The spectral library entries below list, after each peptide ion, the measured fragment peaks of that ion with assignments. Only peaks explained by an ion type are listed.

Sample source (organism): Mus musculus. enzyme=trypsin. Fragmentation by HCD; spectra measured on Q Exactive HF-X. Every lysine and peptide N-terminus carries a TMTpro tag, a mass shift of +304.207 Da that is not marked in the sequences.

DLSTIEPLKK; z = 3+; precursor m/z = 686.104
<peaks>
305.214 32 (tag ion)
392.248 6 (a1)
420.243 100 (b1)
442.316 7 (y2(2+))
451.321 60 (y1)
505.333 5 (a2)
533.328 20 (b2)
547.385 46 (y4(2+))
602.351 5 (b3-H2O)
602.903 5 (y5-H2O(2+))
611.906 11 (y5(2+))
620.360 40 (b3)
643.450 5 (internal PLK)
668.446 5 (y6(2+))
703.398 8 (b4-H2O)
721.409 23 (b4)
762.489 8 (y8(2+))
772.493 5 (internal EPLK)
803.488 12 (b9(2+))
806.495 5 (a5)
816.483 9 (b5-H2O)
819.032 22 (y9(2+))
834.492 14 (b5)
883.623 9 (y2)
935.542 5 (a6)
963.535 37 (b6)
996.710 5 (y3)
1093.763 39 (y4)
1173.669 8 (b8)
1204.795 5 (y5-H2O)
1222.800 8 (y5)
</peaks>
Conf.: 99%

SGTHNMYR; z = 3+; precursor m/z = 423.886
<peaks>
110.072 100 (Imm-H)
112.088 6 (Imm-R-NH3)
136.077 11 (Imm-Y)
158.093 6 (y1-NH3)
175.120 25 (y1)
218.097 3 (internal NM-CO)
239.115 1 (internal TH)
246.092 4 (internal NM)
252.111 4 (internal HN)
321.158 8 (y2-NH3)
335.190 2 (b4-H2O(2+))
338.184 7 (y2)
344.196 4 (b4(2+))
352.155 1 (y5-NH3(2+))
360.668 10 (y5(2+))
401.218 5 (b5(2+))
409.156 1 (internal NMY)
439.703 2 (y7(2+))
452.198 1 (y3-NH3)
469.225 15 (y3)
566.242 10 (y4-NH3)
583.269 39 (y4)
703.302 2 (y5-NH3)
720.329 9 (y5)
821.375 2 (y6)
860.387 1 (y7-H2O)
878.398 6 (y7)
</peaks>
Conf.: 99%

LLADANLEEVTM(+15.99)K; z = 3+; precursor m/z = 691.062
<peaks>
183.113 7 (internal VT-H2O)
186.088 11 (internal AN)
187.072 11 (internal AD)
201.124 12 (internal VT)
241.082 8 (internal EE-H2O)
243.134 16 (internal LE)
259.093 15 (internal EE)
305.215 13 (tag ion)
350.206 13 (y3(2+))
418.302 22 (b1)
451.322 59 (y1)
531.384 38 (b2)
534.359 28 (y2-CH4SO)
598.358 12 (y2)
602.422 31 (b3)
635.408 47 (y3-CH4SO)
699.407 31 (y3)
717.450 77 (b4)
734.473 14 (y4-CH4SO)
788.487 55 (b5)
863.520 10 (y5-CH4SO)
874.534 12 (a6)
902.529 100 (b6)
1015.614 12 (b7)
</peaks>
Conf.: 99%

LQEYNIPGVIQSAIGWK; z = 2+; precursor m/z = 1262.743
<peaks>
136.077 41 (Imm-Y)
159.093 21 (Imm-W)
418.307 37 (b1)
451.328 31 (y1)
546.367 30 (b2)
637.407 17 (y2)
675.410 45 (b3)
694.429 64 (y3)
807.515 20 (y4)
838.470 23 (b4)
952.518 100 (b5)
1037.607 28 (a6)
1065.605 73 (b6)
1206.727 17 (y8)
1459.869 44 (y11)
</peaks>
Conf.: 99%

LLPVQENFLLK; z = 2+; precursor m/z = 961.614
<peaks>
120.082 47 (Imm-F)
169.135 11 (internal PV-CO)
183.151 11 (internal LP-CO)
197.130 11 (internal PV)
211.145 12 (internal LP)
258.109 6 (internal QE)
305.218 23 (tag ion)
310.214 5 (internal LPV)
325.189 9 (internal PVQ)
390.306 24 (a1)
418.302 100 (b1)
451.324 72 (y1)
503.396 11 (a2)
531.387 89 (b2)
564.410 35 (y2)
568.275 9 (internal PVQEN)
677.495 17 (y3)
699.519 6 (a4)
715.345 7 (internal PVQENF)
727.510 15 (b4)
855.567 11 (b5)
938.605 14 (y5)
984.610 13 (b6)
1067.648 10 (y6)
1098.653 9 (b7)
1195.709 8 (y7)
1245.722 13 (b8)
1358.808 11 (b9)
1391.833 34 (y9)
1471.897 6 (b10)
1504.913 12 (y10)
</peaks>
Conf.: 99%

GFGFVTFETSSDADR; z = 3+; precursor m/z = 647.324
<peaks>
120.082 100 (Imm-F)
158.094 5 (y1-NH3)
175.121 29 (y1)
183.115 7 (internal VT-H2O)
201.125 5 (internal VT)
221.131 24 (internal TF-CO)
249.126 12 (internal TF)
273.122 3 (y2-NH3)
277.121 5 (internal FE)
305.218 3 (tag ion)
361.187 28 (y3)
362.240 7 (b1)
476.213 3 (y4)
509.310 7 (b2)
563.247 14 (y5)
566.332 50 (b3)
650.281 17 (y6)
685.407 27 (a4)
713.401 67 (b4)
751.329 31 (y7)
784.473 6 (a5)
812.471 16 (b5)
862.362 10 (y8-H2O)
880.373 24 (y8)
895.511 11 (b6-H2O)
913.516 13 (b6)
1027.445 13 (y9)
1128.486 12 (y10)
</peaks>
Conf.: 99%